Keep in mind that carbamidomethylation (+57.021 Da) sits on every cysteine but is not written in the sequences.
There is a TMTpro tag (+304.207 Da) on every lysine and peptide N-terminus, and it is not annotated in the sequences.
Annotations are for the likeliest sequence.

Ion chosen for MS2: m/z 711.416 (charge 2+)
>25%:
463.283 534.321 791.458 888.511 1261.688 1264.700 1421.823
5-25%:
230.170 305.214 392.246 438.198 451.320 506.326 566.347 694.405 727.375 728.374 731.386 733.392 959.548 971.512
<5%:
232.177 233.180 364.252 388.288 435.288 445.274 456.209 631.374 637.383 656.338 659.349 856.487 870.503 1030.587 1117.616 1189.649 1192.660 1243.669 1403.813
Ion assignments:
ion	m/z
y1 +K	451.320
y2 +D	566.347
y3 +A	637.383
y4 +G	694.405
y5 +P	791.458
y6 +P	888.511
y7 +A	959.548
y8 +A	1030.587
b1 +S	392.246
b2 +A	463.283
b3 +A	534.321
b4 +P	631.374
b7 +PGA	856.487
b8 +D	971.512
y6-H2O	870.503
b2-H2O	445.274
a1	364.252
a2	435.288
a3	506.326
precursor	1421.823
internal PPGAD	438.198
cleaved tag	305.214
Top hit: SAAPPGADK
Posterior probability: 0.99
Next best: none
PTMs: only the fixed ones | Molecular formula: C50[13C]14H106N12[15N]4O19 | Theoretical neutral mass: 1420.8171 Da | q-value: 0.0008 | Protein: 40S ribosomal protein S10 (RPS10, A0A9F2QBM3) | Protein's organism: Python bivittatus

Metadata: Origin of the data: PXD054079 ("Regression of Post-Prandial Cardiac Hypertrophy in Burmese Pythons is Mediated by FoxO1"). Sample: Python bivittatus. Sample conditions: material: heart ventricle tissue; mixed: pooled feeding timepoints (TMT multiplex). Proteins were proteolysed with trypsin. Acquisition instrument: Q Exactive HF-X. Fragment m/z values are singly charged equivalents where a charge could be assigned, and as recorded otherwise.